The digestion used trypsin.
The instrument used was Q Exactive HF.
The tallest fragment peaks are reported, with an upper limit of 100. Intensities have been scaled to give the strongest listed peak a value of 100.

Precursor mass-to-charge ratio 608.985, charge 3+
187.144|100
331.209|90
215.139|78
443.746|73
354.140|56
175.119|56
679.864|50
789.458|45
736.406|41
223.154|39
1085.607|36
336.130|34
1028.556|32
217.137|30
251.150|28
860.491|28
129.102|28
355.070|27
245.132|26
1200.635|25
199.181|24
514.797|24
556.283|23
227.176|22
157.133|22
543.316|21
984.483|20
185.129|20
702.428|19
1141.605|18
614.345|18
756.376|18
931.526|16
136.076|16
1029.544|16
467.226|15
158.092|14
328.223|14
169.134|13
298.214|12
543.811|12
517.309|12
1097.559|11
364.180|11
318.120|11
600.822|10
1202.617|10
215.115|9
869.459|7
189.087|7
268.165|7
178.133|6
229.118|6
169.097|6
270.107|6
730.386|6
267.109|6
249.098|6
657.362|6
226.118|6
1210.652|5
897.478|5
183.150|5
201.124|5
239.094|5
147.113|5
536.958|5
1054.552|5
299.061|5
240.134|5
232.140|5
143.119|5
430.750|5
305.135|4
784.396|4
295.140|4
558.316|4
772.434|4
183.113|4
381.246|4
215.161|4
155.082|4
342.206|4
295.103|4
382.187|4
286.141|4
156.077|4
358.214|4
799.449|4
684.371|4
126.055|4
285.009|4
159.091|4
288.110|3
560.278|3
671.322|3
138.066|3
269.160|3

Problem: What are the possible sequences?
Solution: {"SEHLMLLDLGRNDVGR": "99%"}

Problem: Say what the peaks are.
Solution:
ion	m/z
y1+	175.119
y2+	232.140
y3+	331.209
y5+	560.278
y8++	443.746
y11++	614.345
y12++	679.864
y13++	736.406
y14+++	536.958
y15++	869.459
b3+	354.140
b4+	467.226
y1-NH3+	158.092
y2-NH3+	215.115
y7-NH3+	756.376
y9-NH3+	984.483
y11-NH3+	1210.652
b3-H2O+	336.130
a2+	189.087
DLG internal	286.141
LML internal	358.214